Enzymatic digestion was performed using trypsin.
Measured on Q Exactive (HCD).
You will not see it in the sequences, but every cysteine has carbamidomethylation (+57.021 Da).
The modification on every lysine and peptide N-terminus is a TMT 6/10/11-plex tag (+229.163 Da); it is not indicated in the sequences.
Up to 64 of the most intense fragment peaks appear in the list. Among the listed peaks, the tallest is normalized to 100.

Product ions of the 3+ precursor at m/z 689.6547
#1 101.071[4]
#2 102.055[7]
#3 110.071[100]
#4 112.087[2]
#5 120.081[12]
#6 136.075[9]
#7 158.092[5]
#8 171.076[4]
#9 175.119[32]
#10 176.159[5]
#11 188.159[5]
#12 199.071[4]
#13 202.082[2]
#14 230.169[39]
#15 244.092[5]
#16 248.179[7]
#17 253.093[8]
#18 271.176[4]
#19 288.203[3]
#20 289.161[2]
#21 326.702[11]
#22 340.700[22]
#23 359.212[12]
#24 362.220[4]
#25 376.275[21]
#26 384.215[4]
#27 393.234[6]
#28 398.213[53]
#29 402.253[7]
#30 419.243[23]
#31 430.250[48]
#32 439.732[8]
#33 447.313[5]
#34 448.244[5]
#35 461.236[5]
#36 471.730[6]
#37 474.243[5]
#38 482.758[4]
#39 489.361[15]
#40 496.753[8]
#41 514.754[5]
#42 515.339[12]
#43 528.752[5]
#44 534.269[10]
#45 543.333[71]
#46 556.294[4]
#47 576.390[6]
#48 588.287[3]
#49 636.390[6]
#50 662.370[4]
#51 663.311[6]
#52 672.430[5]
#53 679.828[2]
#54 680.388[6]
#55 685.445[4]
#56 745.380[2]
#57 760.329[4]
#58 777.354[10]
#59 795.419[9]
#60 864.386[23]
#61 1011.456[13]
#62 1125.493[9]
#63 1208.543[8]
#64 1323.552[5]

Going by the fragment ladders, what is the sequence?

The 3+ precursor at m/z 689.6547 corresponds to a neutral mass of 2065.942 Da.

y ladder (C-terminus first), start = water + proton (19.018):
y1 175.119: +156.101 = R
y2 288.203: +113.084 = L/I
y3 419.243: +131.040 = M
y4 534.269: +115.026 = D
y5 663.311: +129.042 = E
y6 777.354: +114.043 = N
y7 864.386: +87.032 = S
y8 1011.456: +147.070 = F
y9 1125.493: +114.037 = N
Interval from the last y ion to the full peptide (MH+): 941.46 = a stretch that the mass alone does not identify

Take a proton (1.007) as the start and read the b series from the N-terminus:
b1 359.212: +358.205 = E with the terminal +229.16
b2 430.250: +71.038 = A
b3 543.333: +113.083 = L/I
b4 680.388: +137.055 = H
b5 795.419: +115.031 = D

b 795.419 plus y 1125.493 differs from the neutral mass plus two protons by 147.04 = M(+15.99)

The match is the peptide EAIHDM[+15.9949]NFSNEDMIR. Its calculated mass is 2065.940 Da. These steps cannot tell L from I.

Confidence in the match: 0.99
Fragment assignments: 102.06 is imm(E), 110.07 is imm(H), 112.09 is imm(R-NH3), 120.08 is imm(F), 158.09 is y1-NH3, 175.12 is y1, 202.08 is int(SN), 230.17 is cleaved tag, 244.09 is int(NE), 253.09 is int(HD), 271.18 is y2-NH3, 288.20 is y2, 340.70 is b4^2, 359.21 is b1, 398.21 is b5^2, 402.25 is a2, 419.24 is y3, 430.25 is b2, 471.73 is b6^2, 515.34 is a3, 528.75 is b7^2, 534.27 is y4, 543.33 is b3, 663.31 is y5, 680.39 is b4, 760.33 is y6-NH3, 777.35 is y6, 795.42 is b5, 864.39 is y7, 1011.46 is y8, 1125.49 is y9